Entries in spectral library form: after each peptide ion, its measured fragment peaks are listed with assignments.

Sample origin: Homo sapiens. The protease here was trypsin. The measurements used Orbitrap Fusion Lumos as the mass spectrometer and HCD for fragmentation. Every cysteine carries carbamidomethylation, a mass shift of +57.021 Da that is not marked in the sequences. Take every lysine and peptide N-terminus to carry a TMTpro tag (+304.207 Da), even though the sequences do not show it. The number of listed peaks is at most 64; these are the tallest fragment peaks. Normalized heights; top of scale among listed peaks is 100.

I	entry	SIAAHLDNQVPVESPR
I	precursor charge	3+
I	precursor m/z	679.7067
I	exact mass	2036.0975
质荷比 相对强度 归属
1821.888 4
1461.740 2 y13
1390.708 3 y12
1253.647 21 y11
1236.623 3 y11-NH3
1151.530 4
1140.563 37 y10
1123.536 4 y10-NH3
1025.536 21 y9
1008.509 2 y9-NH3
941.997 3
941.496 2
929.594 2
911.493 8 y8
894.467 3 y8-NH3
793.419 2
784.461 6 b5
783.435 20 y7
756.469 2 a5
695.857 5 y12(2+)
684.367 83 y6
677.376 13 b10(2+)
674.032 7 parent-NH3(3+)
673.703 2 parent-H2O(3+)
668.865 5 b10-NH3(2+)
668.370 2 b10-H2O(2+)
667.341 4 y6-NH3
663.379 4
654.866 5
647.405 71 b4
646.402 4
627.842 46 b9(2+)
619.410 3 a4
619.331 10 b9-NH3(2+)
618.836 5 b9-H2O(2+)
613.844 9
605.333 2
587.314 2 y5
576.368 18 b3
572.326 18
563.813 20 b8(2+)
563.319 2
549.815 5
506.791 26 b7(2+)
505.331 5 b2
488.246 4 y4
471.219 2 y4-NH3
449.278 10 b6(2+)
413.202 2 internal-PVES
392.735 36 b5(2+)
392.248 3 b1
378.738 9
366.177 2 internal-HLD
359.203 13 y3
342.687 2 y6(2+)
342.177 3 y3-NH3
272.171 4 y2
255.145 6 y2-NH3
251.150 2 internal-HL
223.155 2 internal-HL-CO
178.408 100
175.119 2 y1
169.133 3
110.071 38 imm(H)
Assignment confidence: firm

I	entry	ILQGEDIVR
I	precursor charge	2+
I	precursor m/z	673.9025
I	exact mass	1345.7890
质荷比 相对强度 归属
1191.677 59
1189.669 44
1186.658 52
1185.659 47
1184.663 16
1174.652 6
1172.668 5
1168.637 5
1117.634 7
1114.620 4
1073.612 6 b7
1042.589 5
960.532 33 b6
943.494 4
929.506 19 y8
927.493 12
845.505 7 b5
816.420 6 y7
784.453 7
732.456 4
723.324 25
703.431 18
695.333 4
688.362 9 y6
659.442 10 b3
637.386 9
633.854 6
633.389 8
619.857 6
609.281 7
590.347 24
580.363 4
577.312 24
531.383 8 b2
522.358 10
508.782 12
508.342 6
502.298 11 y4
478.241 6
469.272 4
454.932 4
451.320 34
442.273 5
440.284 6
420.242 6
418.299 24 b1
394.253 4
390.303 8 a1
387.271 29 y3
385.209 6
355.161 6
323.225 16
305.214 13 intact tag
274.187 4 y2
257.161 5 y2-NH3
235.119 7
233.180 6
230.170 18
227.103 4
178.409 100
175.119 27 y1
136.076 15
120.081 17
110.071 28
Assignment confidence: firm

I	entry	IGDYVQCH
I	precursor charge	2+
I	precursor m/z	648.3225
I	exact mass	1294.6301
质荷比 相对强度 归属
1140.565 7 b7
1138.510 5
1135.501 7
1134.697 7
1134.500 5
1112.572 10 a7
1049.557 5
980.537 42 b6
952.541 7 a6
939.420 6
938.416 5
878.345 7 y7
869.504 7
852.479 67 b5
824.484 16 a5
753.410 100 b4
725.416 11 a4
706.298 9 y5
695.387 5
590.347 79 b3
543.235 7 y4
475.321 6 b2
451.321 10
444.166 8 y3
427.140 26 y3-NH3
426.156 13 y3-H2O
418.299 24 b1
390.304 6 a1
323.225 8
316.108 47 y2
305.215 10 intact tag
299.081 15
298.097 30 y2-H2O
289.097 5 internal-QC
281.070 6
271.086 5
230.170 10
178.412 8
178.405 17
156.077 97 y1
149.604 5
149.594 7
149.589 5
149.585 7
149.579 6
149.575 8
149.570 13
149.565 13
149.560 22
149.555 18
149.550 29
149.544 56
149.539 45
149.533 17
149.529 22
149.523 17
149.518 11
149.513 11
149.504 7
149.499 5
149.494 6
149.489 5
136.076 15 imm(Y)
110.072 36 imm(H)
Assignment confidence: firm

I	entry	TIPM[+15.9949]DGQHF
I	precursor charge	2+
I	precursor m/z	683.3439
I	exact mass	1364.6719
质荷比 相对强度 归属
1211.631 5
1209.634 5
1205.623 5
1204.568 25
1146.642 7
1146.561 5
1145.640 5
1145.554 4
1141.626 4
1141.545 5
1063.540 17 b7
1035.547 5 a7
999.543 32 b7-CH4SO
978.503 6
971.547 8
913.444 4
888.512 4
878.460 6 b5
871.484 6 b6-CH4SO
847.341 13 y7
831.476 6
815.441 10
814.463 11 b5-CH4SO
783.341 16 y7-CH4SO
763.434 6 b4
754.396 4
718.442 4
655.410 10
651.385 17
651.345 33 parent-CH4SO(2+)
649.422 5
642.832 8
600.805 4 b8(2+)
598.389 5 b3-H2O
586.807 5
577.807 9
568.804 8
559.799 6
548.373 9
537.796 6
524.251 4
519.346 50 b2
501.337 7 b2-H2O
491.351 12 a2
488.225 14 y4
451.320 13
414.177 4 y3-NH3
406.262 22 b1
389.182 5
361.187 12
305.215 6 intact tag
303.145 53 y2
285.134 7 y2-H2O
233.180 4
230.170 10
226.119 11
221.103 4
178.413 32
178.406 100
169.097 4
156.077 5
141.102 5
136.076 9
110.071 45 imm(H)
Assignment confidence: firm

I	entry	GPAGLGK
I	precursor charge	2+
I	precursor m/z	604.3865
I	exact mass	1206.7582
质荷比 相对强度 归属
1052.645 100
1052.546 23
1051.641 66
1051.542 12
1050.638 51
1050.539 11
1047.627 80
1047.528 23
1046.630 66
1046.530 17
1045.636 20
1045.536 5
1034.630 5
1032.619 3
1029.608 3
1026.627 5
984.548 3
978.601 21
975.593 7
960.577 2
903.558 19
903.456 2
897.531 2
846.536 39 y6
805.511 8
775.463 4
757.451 10 b6
757.351 3
749.484 4 y5
748.440 3
742.439 3
700.431 21 b5
691.419 3
690.414 2
678.447 22 y4
672.437 8 a5
670.319 3
621.426 10 y3
595.381 3 parent-H2O(2+)
587.347 14 b4
572.847 9
564.404 3
548.372 4
538.353 4
530.326 15 b3
508.342 30 y2
502.331 6 a3
466.229 3
451.320 22 y1
404.247 5
388.288 5
362.236 32 b1
349.717 3
334.242 3 a1
305.214 18 intact tag
233.180 8
232.177 6
230.170 31
178.410 39
178.404 8
175.119 4
154.150 9
153.147 4
136.076 3
Assignment confidence: good
Close rivals: GPAGIGK [speculative]